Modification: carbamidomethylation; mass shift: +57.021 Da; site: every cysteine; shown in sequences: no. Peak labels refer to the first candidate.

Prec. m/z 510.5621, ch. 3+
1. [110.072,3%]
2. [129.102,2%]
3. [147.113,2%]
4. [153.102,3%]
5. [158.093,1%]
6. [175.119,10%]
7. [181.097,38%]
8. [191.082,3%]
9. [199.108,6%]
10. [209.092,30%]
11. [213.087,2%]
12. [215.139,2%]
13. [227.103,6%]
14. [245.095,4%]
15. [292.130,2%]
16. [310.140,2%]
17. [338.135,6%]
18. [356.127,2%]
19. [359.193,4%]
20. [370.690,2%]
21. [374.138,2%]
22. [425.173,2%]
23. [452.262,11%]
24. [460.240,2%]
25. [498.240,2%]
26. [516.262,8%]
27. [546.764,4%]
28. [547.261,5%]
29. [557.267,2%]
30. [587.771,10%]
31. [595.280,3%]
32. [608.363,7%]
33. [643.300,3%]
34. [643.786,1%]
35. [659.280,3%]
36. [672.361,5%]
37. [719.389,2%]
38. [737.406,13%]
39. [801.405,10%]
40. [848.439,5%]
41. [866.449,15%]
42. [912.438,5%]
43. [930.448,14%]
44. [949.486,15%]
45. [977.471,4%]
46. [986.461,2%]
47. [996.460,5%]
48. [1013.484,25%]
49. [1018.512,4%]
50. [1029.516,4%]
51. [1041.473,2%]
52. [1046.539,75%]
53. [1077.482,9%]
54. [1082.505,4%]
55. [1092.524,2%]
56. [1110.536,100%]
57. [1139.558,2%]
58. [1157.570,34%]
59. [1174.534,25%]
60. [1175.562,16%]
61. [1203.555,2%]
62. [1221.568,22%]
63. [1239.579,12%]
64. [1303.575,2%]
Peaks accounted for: 175.119 y1; 516.262 y4; 672.361 y5; 801.405 y6; 930.448 y7; 1077.482 y8; 1174.534 y9; 587.771 y9 2+; 1303.575 y10; 227.103 b2; 158.093 y1-NH3; 452.262 y4-CH4SO; 608.363 y5-CH4SO; 737.406 y6-CH4SO; 866.449 y7-CH4SO; 912.438 y7-H2O; 1013.484 y8-CH4SO; 1110.536 y9-CH4SO; 1239.579 y10-CH4SO; 209.092 b2-H2O; 338.135 b3-H2O; 199.108 a2; 356.127 int. EPM[+15.9949]-H2O; 374.138 int. EPM[+15.9949]; 659.280 int. PM[+15.9949]EER
Sequence: EPEPM[+15.9949]EERPPM[+15.9949]R
Certainty: 99%
Not ruled out: none
Calculated monoisotopic mass: 1528.6650 Da
Explained intensity: 54%
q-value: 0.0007
Order not shown by the fragments: E1-P2, P9-M11

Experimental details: Species in the dataset: Spodoptera frugiperda and Trichoplusia ni. Recorded for this sample: strain: Sf21; material: cells; extract: tryptic peptides, high pH reversed-phase prefractionated; method: MaxQuant Andromeda peak list, HCD FTMS. Protease used: trypsin. Charge deconvolution was applied to those fragments whose charge was readable.